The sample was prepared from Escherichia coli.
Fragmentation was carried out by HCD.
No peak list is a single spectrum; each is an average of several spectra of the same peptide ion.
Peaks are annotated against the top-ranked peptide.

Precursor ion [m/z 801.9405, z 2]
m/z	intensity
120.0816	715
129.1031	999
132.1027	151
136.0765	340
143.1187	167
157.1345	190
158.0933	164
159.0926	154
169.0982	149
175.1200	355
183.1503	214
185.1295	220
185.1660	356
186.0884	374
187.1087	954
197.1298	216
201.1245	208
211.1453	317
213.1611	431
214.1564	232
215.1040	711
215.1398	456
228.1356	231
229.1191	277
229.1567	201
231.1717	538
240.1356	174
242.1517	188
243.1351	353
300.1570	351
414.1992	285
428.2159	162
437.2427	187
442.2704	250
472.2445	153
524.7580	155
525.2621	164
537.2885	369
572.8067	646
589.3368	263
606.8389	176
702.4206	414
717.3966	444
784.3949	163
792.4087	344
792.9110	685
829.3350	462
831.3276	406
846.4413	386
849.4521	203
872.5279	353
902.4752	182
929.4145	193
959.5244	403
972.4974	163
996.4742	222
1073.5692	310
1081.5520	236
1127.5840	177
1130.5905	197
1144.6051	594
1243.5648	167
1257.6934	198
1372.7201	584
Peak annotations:
- y1, 132.1027
- y2, 231.1717
- b2, 243.1351
- b4, 442.2704
- b5, 589.3368
- b6, 717.3966
- b7, 846.4413
- b8, 959.5244
- b9, 1073.5692
- b9^2+, 537.2885
- b10, 1144.6051
- b10^2+, 572.8067
- b11, 1257.6934
- b12, 1372.7201
- y2-H2O, 213.1611
- b10-NH3, 1127.5840
- a2, 215.1398
- int(AID), 300.1570
- int(NAID), 414.1992
- int(ELNA), 428.2159
- immonium F, 120.0816
Proposed peptide: LEKAFQELNAIDVL
Probability: 99%
Modifications: none
Elemental formula: C73H119N17O23
Matched intensity: 39%
Bonds covered: 11 of 13
From protein: Fructose-bisphosphate aldolase class 2 (fbaA, P0AB71)
Protein positions: 346-359
Protein's organism: Escherichia coli
Residues the ladder does not order: L1-E2, K3-A4